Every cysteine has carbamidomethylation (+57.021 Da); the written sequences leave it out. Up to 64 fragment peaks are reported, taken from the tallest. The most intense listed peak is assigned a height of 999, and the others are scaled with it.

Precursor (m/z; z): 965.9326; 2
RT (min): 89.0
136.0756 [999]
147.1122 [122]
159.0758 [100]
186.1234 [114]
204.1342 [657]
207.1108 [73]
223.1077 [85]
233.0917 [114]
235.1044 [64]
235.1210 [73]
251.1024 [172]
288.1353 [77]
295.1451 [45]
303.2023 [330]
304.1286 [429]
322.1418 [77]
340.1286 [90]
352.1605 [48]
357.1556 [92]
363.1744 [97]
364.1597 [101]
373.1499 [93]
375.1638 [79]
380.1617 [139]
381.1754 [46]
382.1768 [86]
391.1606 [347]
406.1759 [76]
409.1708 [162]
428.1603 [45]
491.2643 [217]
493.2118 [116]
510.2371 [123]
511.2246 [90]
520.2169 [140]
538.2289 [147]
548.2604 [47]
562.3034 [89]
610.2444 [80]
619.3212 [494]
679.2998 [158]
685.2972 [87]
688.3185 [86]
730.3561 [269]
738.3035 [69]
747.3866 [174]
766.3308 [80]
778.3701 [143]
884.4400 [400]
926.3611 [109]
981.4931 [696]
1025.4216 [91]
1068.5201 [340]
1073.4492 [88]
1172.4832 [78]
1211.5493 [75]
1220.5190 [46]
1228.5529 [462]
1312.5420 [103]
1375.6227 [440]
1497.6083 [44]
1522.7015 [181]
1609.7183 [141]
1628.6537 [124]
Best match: GTYSFFCSPHQGAGMVGK
Conf.: 0.99
Also possible: none
Monoisotopic mass: 1929.8502 Da
Precursor mass error: +0.2 ppm
Bond coverage: 16 of 17
Fragment assignments:
* 136.0756 = Y immonium
* 147.1122 = y1
* 159.0758 = b2
* 186.1234 = y2-H2O
* 204.1342 = y2
* 223.1077 = int(YS-CO)
* 233.0917 = int(YS-H2O)
* 235.1210 = int(PH)
* 251.1024 = int(YS)
* 288.1353 = int(GMV)
* 295.1451 = int(FF)
* 303.2023 = y3
* 304.1286 = b3-H2O
* 322.1418 = b3
* 363.1744 = int(PHQ)
* 381.1754 = a4
* 382.1768 = int(SFF)
* 391.1606 = b4-H2O
* 409.1708 = b4
* 491.2643 = y5
* 538.2289 = b5-H2O
* 548.2604 = int(PHQGAG)
* 562.3034 = y6
* 619.3212 = y7
* 679.2998 = y13-H2O(2+)
* 685.2972 = b12(2+)
* 688.3185 = y13(2+)
* 730.3561 = y8-NH3
* 747.3866 = y8
* 884.4400 = y9
* 981.4931 = y10
* 1068.5201 = y11
* 1211.5493 = y12-NH3
* 1228.5529 = y12
* 1312.5420 = b11
* 1375.6227 = y13
* 1497.6083 = b14
* 1522.7015 = y14
* 1609.7183 = y15
* 1628.6537 = b15

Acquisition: Species sampled: Glycine max. Sample details: material: leaf; setting: growth chamber, vermiculite; time: 28 days after planting. The proteins were cleaved with trypsin. Spectrometer: Q Exactive HF.